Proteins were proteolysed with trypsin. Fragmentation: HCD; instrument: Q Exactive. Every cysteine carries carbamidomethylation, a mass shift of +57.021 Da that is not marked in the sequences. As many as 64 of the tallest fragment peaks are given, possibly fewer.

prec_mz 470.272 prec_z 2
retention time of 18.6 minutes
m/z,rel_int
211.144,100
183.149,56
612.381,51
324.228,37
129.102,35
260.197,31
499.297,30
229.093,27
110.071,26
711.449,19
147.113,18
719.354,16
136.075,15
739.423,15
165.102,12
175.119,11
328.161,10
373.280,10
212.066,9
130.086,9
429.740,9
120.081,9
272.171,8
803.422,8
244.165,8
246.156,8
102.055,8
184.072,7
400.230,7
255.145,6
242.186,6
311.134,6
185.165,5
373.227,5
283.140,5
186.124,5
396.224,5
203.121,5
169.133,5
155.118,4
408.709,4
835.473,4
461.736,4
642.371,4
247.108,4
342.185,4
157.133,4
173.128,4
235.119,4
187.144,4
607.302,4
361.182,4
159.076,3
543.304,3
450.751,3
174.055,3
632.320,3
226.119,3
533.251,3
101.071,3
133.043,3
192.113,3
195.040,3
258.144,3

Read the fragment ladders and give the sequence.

Precursor: m/z 470.272; charge: 2+; neutral mass: 938.529 Da.

y ladder, read from the C-terminal end, beginning with water plus a proton (19.018):
y1 175.119: +156.101 = R
y2 272.171: +97.052 = P
y3 400.230: +128.059 = Q
y4 499.297: +99.067 = V
y5 612.381: +113.084 = L/I
y6 711.449: +99.068 = V
Gap between the last y ion and the whole peptide (MH+): 228.09 = maybe M + P, or N + N; order not shown

b series, read from the N-terminus, starting from a proton (1.007):
b2 229.093: +228.086 = maybe M + P, or N + N; order not shown
b3 328.161: +99.068 = V

What the steps support is <gap 228.086>VLVQPR; they leave the rest open. Each L may be isoleucine.

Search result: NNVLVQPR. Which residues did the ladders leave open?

NN weighs 228.086, for the gap of 228.086.
Total: 938.530 Da calculated, 938.529 Da from the precursor.

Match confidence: 0.99
Peak assignments:
- 612.381: y5
- 499.297: y4
- 229.093: b2
- 711.449: y6
- 175.119: y1
- 328.161: b3
- 212.066: b2-NH3
- 272.171: y2
- 400.230: y3
- 255.145: y2-NH3
- 311.134: b3-NH3
- 101.071: immonium Q